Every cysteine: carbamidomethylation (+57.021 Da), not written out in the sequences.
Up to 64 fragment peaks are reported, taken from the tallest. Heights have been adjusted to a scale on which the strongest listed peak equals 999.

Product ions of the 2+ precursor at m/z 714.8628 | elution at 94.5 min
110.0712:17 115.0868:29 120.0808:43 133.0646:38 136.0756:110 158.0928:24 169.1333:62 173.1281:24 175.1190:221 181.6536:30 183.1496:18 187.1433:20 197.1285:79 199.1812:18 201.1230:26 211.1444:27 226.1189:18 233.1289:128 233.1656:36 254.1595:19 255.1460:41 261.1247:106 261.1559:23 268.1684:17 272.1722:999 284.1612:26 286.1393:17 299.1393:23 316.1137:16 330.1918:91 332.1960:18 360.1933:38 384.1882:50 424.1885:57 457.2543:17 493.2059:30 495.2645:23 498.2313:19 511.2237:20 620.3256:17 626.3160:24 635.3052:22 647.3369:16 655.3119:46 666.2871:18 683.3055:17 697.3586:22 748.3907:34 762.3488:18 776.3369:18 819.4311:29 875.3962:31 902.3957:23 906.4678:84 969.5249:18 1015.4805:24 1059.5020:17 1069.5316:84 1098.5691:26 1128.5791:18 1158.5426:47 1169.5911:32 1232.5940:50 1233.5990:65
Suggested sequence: VPYYSATLFDPR - firm, 99%
Modified residues: none; Elemental formula: C68H97N15O19; Monoisotopic mass: 1427.7085 Da; Error: +1.8 ppm; Matched intensity: 67%; Cleavages seen: 6 of 11; Source protein: Probable multifunctional mycocerosic acid synthase membrane-associated Mas (mas, I6Y231); Location: 752-763; Taxon: Mycobacterium tuberculosis; Order not fixed by the main ion series: V1-P2, A6-D10
Ion assignments: Imm-F = 120.0808, Imm-Y = 136.0756, y1-NH3 = 158.0928, a2 = 169.1333, y1 = 175.1190, b2 = 197.1285, int PY-CO = 233.1289, y2-H2O = 254.1595, y2-NH3 = 255.1460, int PY = 261.1247, y2 = 272.1722, a3 = 332.1960, b3 = 360.1933, int PYY = 424.1885, int PYYSAT = 683.3055, y7 = 819.4311, y8 = 906.4678, y9 = 1069.5316, y10 = 1232.5940, y10+i = 1233.5990

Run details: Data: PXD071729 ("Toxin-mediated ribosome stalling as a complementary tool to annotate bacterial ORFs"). The analysed material came from Mycobacterium tuberculosis H37Rv. Protease: trypsin. The spectra were recorded on Orbitrap Eclipse.